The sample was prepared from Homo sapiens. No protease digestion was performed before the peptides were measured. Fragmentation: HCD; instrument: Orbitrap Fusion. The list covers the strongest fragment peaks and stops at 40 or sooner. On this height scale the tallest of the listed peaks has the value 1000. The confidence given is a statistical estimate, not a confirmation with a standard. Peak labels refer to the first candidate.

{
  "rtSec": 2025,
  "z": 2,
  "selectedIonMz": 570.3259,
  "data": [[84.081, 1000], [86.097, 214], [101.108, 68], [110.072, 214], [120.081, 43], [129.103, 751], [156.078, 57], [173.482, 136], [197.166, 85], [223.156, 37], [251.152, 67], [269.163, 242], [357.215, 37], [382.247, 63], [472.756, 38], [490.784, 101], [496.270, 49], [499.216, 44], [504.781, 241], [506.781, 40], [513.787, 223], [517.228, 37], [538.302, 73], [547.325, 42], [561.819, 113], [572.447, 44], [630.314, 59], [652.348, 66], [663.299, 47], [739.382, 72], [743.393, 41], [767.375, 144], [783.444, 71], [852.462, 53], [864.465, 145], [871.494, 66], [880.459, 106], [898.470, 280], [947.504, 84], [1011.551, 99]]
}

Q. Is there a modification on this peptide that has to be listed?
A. The answer is no.

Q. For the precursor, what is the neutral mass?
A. It is 1138.637 Da, since (m/z − 1.00728) × 2 gives that value.

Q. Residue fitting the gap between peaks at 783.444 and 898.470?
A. A gap of 115.026 fits aspartate (D), residue mass 115.027.

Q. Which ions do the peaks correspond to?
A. y(2) at 269.163, y(3) at 382.247, y(7) at 783.444, y(8) at 898.470, y(9) at 1011.551, b(3) at 357.215, b(8) at 871.494, b(9)²⁺ at 504.781, y(2)-H2O at 251.152, y(8)-H2O at 880.459, b(9)-NH3²⁺ at 496.270, a(1) at 101.108, precursor-NH3²⁺ at 561.819, imm K-NH3 at 84.081, imm L/I at 86.097, imm H at 110.072

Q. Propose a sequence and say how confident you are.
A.
1) KLDSGKELHI, 99%

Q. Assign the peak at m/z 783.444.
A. m/z 783.444 is identified as y(7), representing the last 7 residues (SGKELHI), charge 1+.